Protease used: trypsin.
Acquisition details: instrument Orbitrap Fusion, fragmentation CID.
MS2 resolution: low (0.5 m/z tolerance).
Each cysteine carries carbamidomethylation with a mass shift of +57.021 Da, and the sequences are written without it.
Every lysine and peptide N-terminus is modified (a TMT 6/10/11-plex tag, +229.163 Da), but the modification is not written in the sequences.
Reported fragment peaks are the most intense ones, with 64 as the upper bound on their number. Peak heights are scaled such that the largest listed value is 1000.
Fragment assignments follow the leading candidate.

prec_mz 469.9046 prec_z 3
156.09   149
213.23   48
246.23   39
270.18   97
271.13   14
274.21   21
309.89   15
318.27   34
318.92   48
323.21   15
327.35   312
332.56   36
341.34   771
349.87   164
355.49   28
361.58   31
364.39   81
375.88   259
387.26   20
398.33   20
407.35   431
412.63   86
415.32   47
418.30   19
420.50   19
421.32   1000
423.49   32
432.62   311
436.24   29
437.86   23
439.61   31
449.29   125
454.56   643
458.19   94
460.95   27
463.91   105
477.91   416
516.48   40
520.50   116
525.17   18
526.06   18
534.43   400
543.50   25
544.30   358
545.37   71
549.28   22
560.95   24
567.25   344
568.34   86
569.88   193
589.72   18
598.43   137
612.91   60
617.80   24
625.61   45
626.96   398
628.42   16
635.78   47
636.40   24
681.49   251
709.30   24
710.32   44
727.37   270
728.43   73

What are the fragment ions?
b5 2+ 421.32
y4 341.34
b6 2+ 477.91
b7 2+ 534.43
b10 2+ 626.96
b3 544.30
y6 567.25
y8 2+ 432.62
y7 727.37
b4 681.49
b8 2+ 569.88
y1 156.09
b9 2+ 598.43
precursor-H2O 3+ 463.91
y3 270.18
y6 13C 568.34
y7 2+ 364.39
y7 13C 728.43
b3 13C 545.37
y2 213.23
b2 415.32
b2-NH3 398.33

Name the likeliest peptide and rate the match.
ANEHCLLAGGH (prob. 0.99)